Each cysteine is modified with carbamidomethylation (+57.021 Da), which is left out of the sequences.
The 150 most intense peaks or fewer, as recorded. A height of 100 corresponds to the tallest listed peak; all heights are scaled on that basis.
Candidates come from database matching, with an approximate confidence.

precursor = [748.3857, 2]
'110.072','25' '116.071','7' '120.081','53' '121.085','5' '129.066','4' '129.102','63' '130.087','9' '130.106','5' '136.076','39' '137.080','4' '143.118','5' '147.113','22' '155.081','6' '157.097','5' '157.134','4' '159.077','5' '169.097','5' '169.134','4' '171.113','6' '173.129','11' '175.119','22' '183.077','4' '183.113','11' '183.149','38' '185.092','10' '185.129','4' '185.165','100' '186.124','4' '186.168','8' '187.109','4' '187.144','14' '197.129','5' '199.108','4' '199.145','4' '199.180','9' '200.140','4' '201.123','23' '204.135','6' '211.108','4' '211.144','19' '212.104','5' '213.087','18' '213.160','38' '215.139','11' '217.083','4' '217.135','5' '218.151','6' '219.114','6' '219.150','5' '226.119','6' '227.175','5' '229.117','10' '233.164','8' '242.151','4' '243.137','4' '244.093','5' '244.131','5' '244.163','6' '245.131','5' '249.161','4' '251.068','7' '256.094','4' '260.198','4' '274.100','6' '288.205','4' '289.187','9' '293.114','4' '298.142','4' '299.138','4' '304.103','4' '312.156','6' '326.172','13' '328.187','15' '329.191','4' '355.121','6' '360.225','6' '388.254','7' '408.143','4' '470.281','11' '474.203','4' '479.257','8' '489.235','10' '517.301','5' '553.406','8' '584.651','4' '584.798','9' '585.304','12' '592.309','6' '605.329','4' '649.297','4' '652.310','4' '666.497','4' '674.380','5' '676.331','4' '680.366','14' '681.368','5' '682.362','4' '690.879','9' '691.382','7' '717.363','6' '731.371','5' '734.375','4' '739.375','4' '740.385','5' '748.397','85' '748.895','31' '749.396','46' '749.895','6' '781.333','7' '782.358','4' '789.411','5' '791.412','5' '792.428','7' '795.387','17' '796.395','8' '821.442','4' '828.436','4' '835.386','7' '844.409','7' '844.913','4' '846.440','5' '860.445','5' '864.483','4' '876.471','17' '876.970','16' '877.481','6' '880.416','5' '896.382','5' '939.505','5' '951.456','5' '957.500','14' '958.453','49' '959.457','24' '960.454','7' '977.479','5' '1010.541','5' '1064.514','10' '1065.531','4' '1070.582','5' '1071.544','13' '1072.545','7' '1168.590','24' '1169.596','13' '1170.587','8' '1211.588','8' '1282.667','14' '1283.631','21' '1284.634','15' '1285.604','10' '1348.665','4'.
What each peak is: y1 +K 147.113 | y2 +A 218.151 | y3 +A 289.187 | y4 +V 388.254 | y5 +E 517.301 | y6 +Y 680.366 | y7 +D 795.387 | y8 +Y 958.453 | y9 +I 1071.544 | y10 +P 1168.590 | y10 2+ 584.798 | y11 +D 1283.631 | b2 +VI 213.160 | b3 +D 328.187 | y1-H2O 129.102 | y1-NH3 130.087 | y2-H2O 200.140 | y2-NH3 201.123 | a2 185.165 | p-H2O 2+ 739.375 | int(VAA) 242.151 | int(IDP) 326.172 | int(DYE) 408.143 | int(DPIY) 489.235 | immonium Y 136.076 | y1-H2O 13C 130.106 | immonium Y 13C 137.080 | a2 13C 186.168 | b3 13C 329.191 | y10 2+ 13C 585.304 | y6 13C 681.368 | y7 13C 796.395 | y8 13C 959.457 | y8 13C2 960.454 | y9 13C 1072.545 | y10 13C 1169.596 | y11 13C 1284.634
Possible peptides:
1. VIDPIYDYEVAAK [firm, 99%]
Mods: none
Elemental formula: C70H106N14O22
Monoisotopic mass: 1494.7606 Da
Precursor error: -2.5 ppm
Cleavages seen: 11 of 12

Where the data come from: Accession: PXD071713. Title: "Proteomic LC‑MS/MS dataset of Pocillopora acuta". Source species: Pocillopora acuta. Sample details: material: whole larvae (pool of 10); time: planula larva. Cleaved with trypsin. Fragmentation: HCD; instrument: Q Exactive HF.